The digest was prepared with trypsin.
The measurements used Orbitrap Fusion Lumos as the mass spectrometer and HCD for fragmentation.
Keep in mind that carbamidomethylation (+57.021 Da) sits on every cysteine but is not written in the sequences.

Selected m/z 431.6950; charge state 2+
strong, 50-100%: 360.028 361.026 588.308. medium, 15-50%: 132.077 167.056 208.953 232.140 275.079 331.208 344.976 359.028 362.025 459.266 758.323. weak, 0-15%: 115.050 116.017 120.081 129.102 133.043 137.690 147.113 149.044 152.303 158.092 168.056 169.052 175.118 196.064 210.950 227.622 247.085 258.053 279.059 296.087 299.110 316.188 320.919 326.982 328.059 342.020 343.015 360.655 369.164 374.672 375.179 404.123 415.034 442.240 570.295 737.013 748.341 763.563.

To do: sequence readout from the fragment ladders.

Converting the precursor at m/z 431.6950 (2+) to neutral mass gives 861.375 Da.

In the y series, reading runs from the C-terminus and begins at water plus a proton (19.018):
y1 175.118: +156.100 = R
y2 232.140: +57.022 = G
y3 331.208: +99.068 = V
y4 459.266: +128.058 = Q
y5 588.308: +129.042 = E
y6 748.341: +160.033 = C(+57.02)
From the last y ion to the whole peptide (MH+): 114.04 = N

Starting from a proton (1.007), the b series reads from the N-terminus:
b2 275.079: +274.072 = maybe C(+57.02) + N; order not shown
b3 404.123: +129.044 = E

NCEQVGR matches; calculated mass 861.376 Da.

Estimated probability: 0.99
Assigned peaks: 133.043 (imm. C(cam)); 158.092 (y1-NH3); 175.118 (y1); 232.140 (y2); 247.085 (a2); 258.053 (b2-NH3); 275.079 (b2); 331.208 (y3); 374.672 (y6++); 404.123 (b3); 442.240 (y4-NH3); 459.266 (y4); 570.295 (y5-H2O); 588.308 (y5); 748.341 (y6)